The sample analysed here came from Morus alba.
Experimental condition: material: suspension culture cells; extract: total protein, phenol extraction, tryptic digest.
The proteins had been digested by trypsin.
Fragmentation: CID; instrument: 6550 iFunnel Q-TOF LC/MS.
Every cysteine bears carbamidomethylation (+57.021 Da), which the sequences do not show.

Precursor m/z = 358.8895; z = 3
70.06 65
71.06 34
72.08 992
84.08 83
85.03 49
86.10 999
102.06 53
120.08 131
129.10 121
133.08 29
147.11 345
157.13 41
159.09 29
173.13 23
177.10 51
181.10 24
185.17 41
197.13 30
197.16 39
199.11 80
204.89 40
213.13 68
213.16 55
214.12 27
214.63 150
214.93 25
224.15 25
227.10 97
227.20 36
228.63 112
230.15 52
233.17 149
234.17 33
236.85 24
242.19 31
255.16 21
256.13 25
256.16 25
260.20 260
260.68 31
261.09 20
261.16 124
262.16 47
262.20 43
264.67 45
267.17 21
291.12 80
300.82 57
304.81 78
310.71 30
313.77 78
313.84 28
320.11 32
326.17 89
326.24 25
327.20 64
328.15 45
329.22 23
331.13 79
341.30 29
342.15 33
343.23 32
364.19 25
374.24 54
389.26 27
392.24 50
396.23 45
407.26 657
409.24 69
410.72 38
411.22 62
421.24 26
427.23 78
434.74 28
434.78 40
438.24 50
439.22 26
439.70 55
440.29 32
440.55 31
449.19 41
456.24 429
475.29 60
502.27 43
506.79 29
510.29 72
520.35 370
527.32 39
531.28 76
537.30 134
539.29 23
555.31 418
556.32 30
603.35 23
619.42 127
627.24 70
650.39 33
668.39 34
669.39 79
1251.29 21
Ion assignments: [(70.06, "imm P"), (72.08, "imm V"), (84.08, "imm K-17"), (86.10, "imm L/I"), (102.06, "imm E"), (120.08, "imm F"), (129.10, "y1-18"), (147.11, "y1"), (181.10, "internal-TP-18"), (199.11, "internal-TP"), (213.13, "b2-17"), (227.10, "internal-PE"), (228.63, "b4(2+)"), (230.15, "b2"), (260.20, "y2"), (260.68, "y4(2+)"), (326.17, "internal-PEV"), (327.20, "b3"), (328.15, "internal-TPE"), (374.24, "internal-IFL"), (407.26, "y3"), (438.24, "b4-18"), (439.22, "b4-17"), (456.24, "b4"), (520.35, "y4"), (527.32, "a5"), (537.30, "b5-18"), (555.31, "b5"), (619.42, "y5"), (650.39, "b6-18"), (668.39, "b6")]
Call: KTPEVIFLK
Conf.: 99%
Modifications: none | Calculated monoisotopic mass: 1073.6485 Da | Precursor error: -1.7 ppm | Matched intensity: 66% | Neutral mass: 1073.647 Da